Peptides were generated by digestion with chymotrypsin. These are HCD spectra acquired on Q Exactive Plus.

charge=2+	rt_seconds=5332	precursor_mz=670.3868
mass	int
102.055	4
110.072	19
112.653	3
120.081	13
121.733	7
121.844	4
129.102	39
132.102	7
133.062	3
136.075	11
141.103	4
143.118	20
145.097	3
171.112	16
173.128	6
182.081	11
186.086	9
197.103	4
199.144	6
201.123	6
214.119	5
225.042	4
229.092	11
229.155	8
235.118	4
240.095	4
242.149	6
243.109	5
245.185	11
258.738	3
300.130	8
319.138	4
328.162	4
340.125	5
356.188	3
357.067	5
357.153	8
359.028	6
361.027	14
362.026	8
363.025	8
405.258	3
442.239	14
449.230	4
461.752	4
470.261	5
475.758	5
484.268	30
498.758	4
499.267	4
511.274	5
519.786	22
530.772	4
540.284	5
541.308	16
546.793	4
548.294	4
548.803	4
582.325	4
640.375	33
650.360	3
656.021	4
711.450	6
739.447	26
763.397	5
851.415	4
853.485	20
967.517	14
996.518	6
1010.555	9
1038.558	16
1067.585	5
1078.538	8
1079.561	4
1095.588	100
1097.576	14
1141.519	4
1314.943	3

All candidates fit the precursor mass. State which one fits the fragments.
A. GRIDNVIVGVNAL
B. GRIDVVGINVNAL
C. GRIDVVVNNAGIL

Answer: C

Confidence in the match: 99%
Fragment annotation:
132.102: y1
143.118: internal GI-CO
171.112: internal GI
186.086: internal NA
197.103: b2-NH3
199.144: internal VV
214.119: internal VN
229.092: internal NN
242.149: internal AGI
243.109: internal NAG
245.185: y2
300.130: internal NNA
328.162: internal VNN
356.188: internal NAGI
357.153: internal NNAG
442.239: b4
470.261: y5-NH3
475.758: b9-NH3++
484.268: b9++
511.274: b10-NH3++
519.786: b10++
541.308: b5
548.294: b11++
640.375: b6
711.450: a7
739.447: b7
853.485: b8
967.517: b9
1038.558: b10
1067.585: a11
1095.588: b11